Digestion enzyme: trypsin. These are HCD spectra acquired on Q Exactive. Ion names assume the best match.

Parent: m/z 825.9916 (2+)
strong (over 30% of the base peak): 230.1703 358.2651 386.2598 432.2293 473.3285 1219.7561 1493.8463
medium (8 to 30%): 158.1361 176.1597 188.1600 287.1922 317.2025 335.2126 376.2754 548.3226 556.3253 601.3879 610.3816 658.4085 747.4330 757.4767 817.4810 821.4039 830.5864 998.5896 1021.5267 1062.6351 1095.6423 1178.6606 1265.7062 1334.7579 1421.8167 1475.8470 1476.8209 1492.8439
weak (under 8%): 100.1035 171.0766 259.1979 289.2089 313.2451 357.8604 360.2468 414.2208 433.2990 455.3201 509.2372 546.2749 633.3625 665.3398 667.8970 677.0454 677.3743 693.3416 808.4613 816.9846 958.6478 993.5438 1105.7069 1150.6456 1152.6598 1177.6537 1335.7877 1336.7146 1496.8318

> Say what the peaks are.
230.1703: tag ion | 289.2089: a(1) | 317.2025: b(1) | 358.2651: y(1)-18 | 376.2754: y(1) | 414.2208: b(2)-18 | 432.2293: b(2) | 455.3201: y(2)-18 | 473.3285: y(2) | 546.2749: b(3) | 610.3816: y(6)^2 | 667.8970: y(7)^2 | 693.3416: b(4) | 747.4330: internal NFQK(tmt) | 816.9846: precursor-18^2 | 817.4810: precursor-17^2 | 821.4039: b(5) | 830.5864: y(3) | 958.6478: y(4) | 1105.7069: y(5) | 1178.6606: b(6) | 1219.7561: y(6)

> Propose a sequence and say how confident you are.
1. (tmt)-SN(deam)NFQK(tmt)PK(tmt), secure

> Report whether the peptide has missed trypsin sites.
Count: 0.

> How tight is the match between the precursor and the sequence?
Calculation gives m/z 825.9927, hence an error of -1.4 ppm.